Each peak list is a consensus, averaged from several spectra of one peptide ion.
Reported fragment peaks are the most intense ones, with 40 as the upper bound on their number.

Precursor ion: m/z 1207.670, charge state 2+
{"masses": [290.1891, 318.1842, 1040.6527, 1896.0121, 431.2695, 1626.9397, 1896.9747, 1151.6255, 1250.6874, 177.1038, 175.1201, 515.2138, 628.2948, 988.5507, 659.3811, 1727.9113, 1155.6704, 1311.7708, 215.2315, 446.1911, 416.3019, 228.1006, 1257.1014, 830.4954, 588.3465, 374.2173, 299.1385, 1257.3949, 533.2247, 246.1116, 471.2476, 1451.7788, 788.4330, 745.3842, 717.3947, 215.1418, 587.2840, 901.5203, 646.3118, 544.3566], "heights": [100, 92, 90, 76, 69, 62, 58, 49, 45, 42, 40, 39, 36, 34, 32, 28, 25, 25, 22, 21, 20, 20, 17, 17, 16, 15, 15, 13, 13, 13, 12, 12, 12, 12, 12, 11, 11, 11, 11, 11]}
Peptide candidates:
1. [Carbamidomethyl]-FILLDEPFAGVDPISVIDIKR (99%)
PTMs: carbamidomethylation on the N-terminus | Formula: C113H180N26O32 | Theoretical neutral mass: 2413.3257 Da | From protein: Lipopolysaccharide export system ATP-binding protein LptB (lptB, P0A9V1) | Taxon: Escherichia coli | Order not shown by the fragments: F1-I2, P7-A9, G10-V11, P13-D18, I19-K20
Matched peaks:
mz,ion
175.1201,y1
177.1038,a1
290.1891,a2
318.1842,b2
416.3019,y3
431.2695,b3
471.2476,internal-LLDE
544.3566,b4
587.2840,internal-PFAGVD
659.3811,b5
788.4330,b6
1040.6527,y9
1155.6704,y10
1311.7708,y12
1626.9397,y15

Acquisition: Sample organism: Escherichia coli. Fragmentation mode: HCD.